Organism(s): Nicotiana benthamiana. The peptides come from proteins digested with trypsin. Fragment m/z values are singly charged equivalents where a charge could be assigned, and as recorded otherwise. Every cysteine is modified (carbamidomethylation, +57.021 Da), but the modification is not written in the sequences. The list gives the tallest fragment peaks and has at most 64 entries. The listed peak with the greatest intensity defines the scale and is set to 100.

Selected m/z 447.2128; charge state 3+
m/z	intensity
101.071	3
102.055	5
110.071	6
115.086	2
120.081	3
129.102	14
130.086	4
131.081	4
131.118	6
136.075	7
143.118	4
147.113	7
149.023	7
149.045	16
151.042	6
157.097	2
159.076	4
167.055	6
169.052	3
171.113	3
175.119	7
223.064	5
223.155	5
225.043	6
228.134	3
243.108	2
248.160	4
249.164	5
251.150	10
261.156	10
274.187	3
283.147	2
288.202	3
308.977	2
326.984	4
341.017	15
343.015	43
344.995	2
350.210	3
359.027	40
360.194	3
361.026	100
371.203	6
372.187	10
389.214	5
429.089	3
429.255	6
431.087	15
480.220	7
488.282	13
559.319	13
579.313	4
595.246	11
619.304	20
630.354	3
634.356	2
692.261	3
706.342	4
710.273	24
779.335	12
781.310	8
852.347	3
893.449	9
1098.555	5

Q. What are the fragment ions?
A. 101.071 [Q immonium], 110.071 [H immonium], 129.102 [y1-H2O], 130.086 [y1-NH3], 131.081 [y2^2], 147.113 [y1], 223.155 [a2], 228.134 [internal-LGG], 251.150 [b2], 261.156 [y2], 371.203 [y3-H2O], 372.187 [y3-NH3], 389.214 [y3], 480.220 [b5], 488.282 [y4], 559.319 [y5], 595.246 [b6], 630.354 [y6], 692.261 [b7-H2O], 710.273 [b7], 781.310 [b8], 852.347 [b9]

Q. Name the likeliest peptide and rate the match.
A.
#1 HLGGDDDAAVQNK, 99%

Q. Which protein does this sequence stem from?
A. Myosin type-2 heavy chain 1-like (LOC104215308, A0A1U7VNB5, Nicotiana sylvestris), residues 427 to 439; the same sequence is also encoded elsewhere (other genes: 1).